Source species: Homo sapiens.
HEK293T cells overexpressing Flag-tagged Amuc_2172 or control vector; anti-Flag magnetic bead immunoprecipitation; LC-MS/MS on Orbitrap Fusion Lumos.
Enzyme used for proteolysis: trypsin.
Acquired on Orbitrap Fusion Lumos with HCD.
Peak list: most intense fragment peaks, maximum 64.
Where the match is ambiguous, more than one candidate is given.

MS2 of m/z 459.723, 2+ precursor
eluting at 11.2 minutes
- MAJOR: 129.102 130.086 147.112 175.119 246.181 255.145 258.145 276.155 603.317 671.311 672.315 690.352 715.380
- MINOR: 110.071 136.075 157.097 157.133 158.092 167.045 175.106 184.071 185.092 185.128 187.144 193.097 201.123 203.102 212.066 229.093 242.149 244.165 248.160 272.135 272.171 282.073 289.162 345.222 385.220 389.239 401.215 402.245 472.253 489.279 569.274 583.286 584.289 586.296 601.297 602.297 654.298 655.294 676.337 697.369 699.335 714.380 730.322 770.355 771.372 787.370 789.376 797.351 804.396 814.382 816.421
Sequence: NNSNSLNR (prob. 99%)
Elemental formula: C34H59N15O15
Calculated monoisotopic mass: 917.4315 Da
Intensity explained: 21%
Bond coverage: 7 of 7
Source protein: Serine/threonine-protein phosphatase 4 regulatory subunit 2 (PPP4R2, Q9NY27)
Precursor neutral mass: 917.431 Da
Residues the ladder does not order: none
Labelled peaks:
175.12	y1
289.16	y2
402.25	y3
489.28	y4
603.32	y5
690.35	y6
804.40	y7
229.09	b2
158.09	y1-NH3
272.14	y2-NH3
385.22	y3-NH3
472.25	y4-NH3
586.30	y5-NH3
787.37	y7-NH3
212.07	b2-NH3